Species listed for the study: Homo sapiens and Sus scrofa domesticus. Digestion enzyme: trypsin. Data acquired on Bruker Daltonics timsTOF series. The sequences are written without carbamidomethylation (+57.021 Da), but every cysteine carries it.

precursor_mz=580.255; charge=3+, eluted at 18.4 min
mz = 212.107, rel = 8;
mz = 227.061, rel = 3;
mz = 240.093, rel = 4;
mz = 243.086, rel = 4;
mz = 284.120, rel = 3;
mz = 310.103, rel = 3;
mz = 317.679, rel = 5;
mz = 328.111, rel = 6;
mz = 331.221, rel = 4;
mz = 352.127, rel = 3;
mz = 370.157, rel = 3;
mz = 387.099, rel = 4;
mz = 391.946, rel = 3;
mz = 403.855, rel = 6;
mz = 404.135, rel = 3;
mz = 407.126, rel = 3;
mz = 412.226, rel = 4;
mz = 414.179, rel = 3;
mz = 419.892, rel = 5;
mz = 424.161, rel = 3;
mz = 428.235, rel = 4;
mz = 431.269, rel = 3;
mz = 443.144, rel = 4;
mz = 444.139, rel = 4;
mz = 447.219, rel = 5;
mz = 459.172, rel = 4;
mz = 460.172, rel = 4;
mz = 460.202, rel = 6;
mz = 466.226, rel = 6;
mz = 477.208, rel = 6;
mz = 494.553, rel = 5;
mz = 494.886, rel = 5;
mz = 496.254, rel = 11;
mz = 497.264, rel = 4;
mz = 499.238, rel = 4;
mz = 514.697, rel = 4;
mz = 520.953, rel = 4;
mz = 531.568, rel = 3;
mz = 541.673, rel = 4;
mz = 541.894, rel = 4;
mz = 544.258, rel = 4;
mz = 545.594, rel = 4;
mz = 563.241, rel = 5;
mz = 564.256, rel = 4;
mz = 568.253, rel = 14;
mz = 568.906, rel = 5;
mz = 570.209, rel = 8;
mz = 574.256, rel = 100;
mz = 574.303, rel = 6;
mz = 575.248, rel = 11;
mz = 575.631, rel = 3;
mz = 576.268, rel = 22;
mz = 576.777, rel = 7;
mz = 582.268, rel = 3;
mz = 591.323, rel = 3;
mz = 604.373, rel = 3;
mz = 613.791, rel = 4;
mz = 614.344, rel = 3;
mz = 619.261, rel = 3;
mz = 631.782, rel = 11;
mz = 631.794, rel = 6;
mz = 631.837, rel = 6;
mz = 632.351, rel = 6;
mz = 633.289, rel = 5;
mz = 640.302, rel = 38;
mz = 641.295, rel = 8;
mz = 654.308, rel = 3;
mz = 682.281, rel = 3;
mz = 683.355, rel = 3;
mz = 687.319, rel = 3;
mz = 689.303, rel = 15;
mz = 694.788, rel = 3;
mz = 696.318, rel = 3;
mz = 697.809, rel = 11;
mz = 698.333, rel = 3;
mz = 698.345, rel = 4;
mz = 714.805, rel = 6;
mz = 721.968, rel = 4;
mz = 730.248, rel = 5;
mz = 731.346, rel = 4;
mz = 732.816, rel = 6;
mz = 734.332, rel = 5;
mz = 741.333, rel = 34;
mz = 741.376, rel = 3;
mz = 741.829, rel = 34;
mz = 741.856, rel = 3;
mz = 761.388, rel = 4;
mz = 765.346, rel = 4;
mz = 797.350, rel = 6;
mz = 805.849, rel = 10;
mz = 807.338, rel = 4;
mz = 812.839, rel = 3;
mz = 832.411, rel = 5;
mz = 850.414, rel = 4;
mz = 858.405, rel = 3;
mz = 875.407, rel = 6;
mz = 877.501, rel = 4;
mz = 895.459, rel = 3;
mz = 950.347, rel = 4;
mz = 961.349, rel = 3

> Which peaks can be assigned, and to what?
240.093 = b2-H2O, 328.111 = b3-NH3, 331.221 = y2, 428.235 = y3-H2O, 443.144 = b4-NH3, 460.172 = b4, 494.553 = y12+++, 494.886 = y12+++ M+1, 496.254 = y8++, 570.209 = b5-H2O, 574.256 = parent-H2O+++, 576.268 = y9++, 614.344 = y5-H2O, 631.782 = y10-NH3++, 632.351 = y5, 640.302 = y10++, 689.303 = y11-NH3++, 697.809 = y11++, 730.248 = b6-H2O, 732.816 = y12-NH3++, 741.333 = y12++, 741.829 = y12++ M+1, 761.388 = y6, 797.350 = y13-NH3++, 805.849 = y13++, 875.407 = y7-NH3, 961.349 = b8-NH3

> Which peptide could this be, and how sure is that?
QESDQCVMEVSDRR
Certainty: very strong, 99%